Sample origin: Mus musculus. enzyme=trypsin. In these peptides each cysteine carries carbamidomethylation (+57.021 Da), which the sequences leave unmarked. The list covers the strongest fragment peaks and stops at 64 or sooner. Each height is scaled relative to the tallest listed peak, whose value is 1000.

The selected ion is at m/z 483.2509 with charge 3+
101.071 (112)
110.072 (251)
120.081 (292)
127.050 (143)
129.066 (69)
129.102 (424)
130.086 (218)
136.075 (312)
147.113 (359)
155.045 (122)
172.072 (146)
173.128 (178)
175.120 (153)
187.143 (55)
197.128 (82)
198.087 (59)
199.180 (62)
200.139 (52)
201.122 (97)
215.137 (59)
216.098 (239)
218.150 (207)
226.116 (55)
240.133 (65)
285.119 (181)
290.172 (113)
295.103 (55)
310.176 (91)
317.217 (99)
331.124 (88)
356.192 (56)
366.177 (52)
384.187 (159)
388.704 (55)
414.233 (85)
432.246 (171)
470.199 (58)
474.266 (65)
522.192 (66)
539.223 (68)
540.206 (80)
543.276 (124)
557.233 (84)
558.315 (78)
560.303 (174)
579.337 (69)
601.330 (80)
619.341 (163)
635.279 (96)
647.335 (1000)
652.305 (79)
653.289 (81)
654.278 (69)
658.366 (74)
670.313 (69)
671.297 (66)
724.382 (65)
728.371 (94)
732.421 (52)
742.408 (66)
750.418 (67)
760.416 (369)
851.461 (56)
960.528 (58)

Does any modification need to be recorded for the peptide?
Yes, it bears formylation on S11.

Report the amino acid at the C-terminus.
Residue: lysine (K).

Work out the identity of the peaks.
101.071 Q immonium, 129.102 y1-18, 130.086 y1-17, 147.113 y1, 155.045 b2-17, 172.072 b2, 198.087 internal-NT-18, 200.139 y2-18, 201.122 y2-17, 216.098 internal-NT, 218.150 y2, 317.217 y3, 331.124 internal-SQS[+27.9949], 414.233 y4-18, 432.246 y4, 470.199 b5-18, 543.276 y5-17, 557.233 b6-18, 560.303 y5, 647.335 y6, 670.313 b7-18, 671.297 b7-17, 742.408 y7-18, 760.416 y7, 960.528 y9

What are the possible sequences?
GNNTTSLLSQS[+27.9949]VAK
ID confidence: 90%

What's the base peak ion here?
m/z 647.335 is labelled y6, which refers to the last 6 residues (SQSVAK), charge 1+.

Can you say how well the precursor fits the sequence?
A theoretical m/z of 483.2511 puts the error at -0.4 ppm.

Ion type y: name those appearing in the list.
y1, y2, y3, y4, y5, y6, y7 and y9.